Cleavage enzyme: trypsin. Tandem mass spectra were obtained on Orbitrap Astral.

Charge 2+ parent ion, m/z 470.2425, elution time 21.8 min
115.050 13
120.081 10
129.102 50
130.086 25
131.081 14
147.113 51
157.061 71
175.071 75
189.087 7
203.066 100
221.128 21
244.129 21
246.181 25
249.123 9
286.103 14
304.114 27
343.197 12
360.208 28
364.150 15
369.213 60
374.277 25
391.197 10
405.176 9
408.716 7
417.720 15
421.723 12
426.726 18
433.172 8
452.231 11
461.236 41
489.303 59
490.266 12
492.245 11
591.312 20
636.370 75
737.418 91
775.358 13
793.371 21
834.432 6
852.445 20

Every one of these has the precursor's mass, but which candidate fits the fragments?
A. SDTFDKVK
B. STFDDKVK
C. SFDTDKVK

A
Matched b and y ion counts: 12 for A, 8 for B and 7 for C.

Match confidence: 0.99
Fragment assignments: {"120.081": "immonium F", "129.102": "y1-H2O", "130.086": "y1-NH3", "147.113": "y1", "175.071": "a2", "203.066": "b2", "221.128": "internal-TF-CO", "244.129": "internal-DK", "246.181": "y2", "249.123": "internal-TF", "286.103": "b3-H2O", "304.114": "b3", "343.197": "internal-DKV", "360.208": "y6-H2O++", "364.150": "internal-DTF", "369.213": "y6++", "374.277": "y3", "391.197": "internal-FDK", "417.720": "y7-H2O++", "426.726": "y7++", "433.172": "b4-H2O", "461.236": "parent-H2O++", "489.303": "y4", "490.266": "internal-FDKV", "492.245": "internal-TFDK", "636.370": "y5", "737.418": "y6", "775.358": "b7-H2O", "793.371": "b7", "834.432": "y7-H2O", "852.445": "y7"}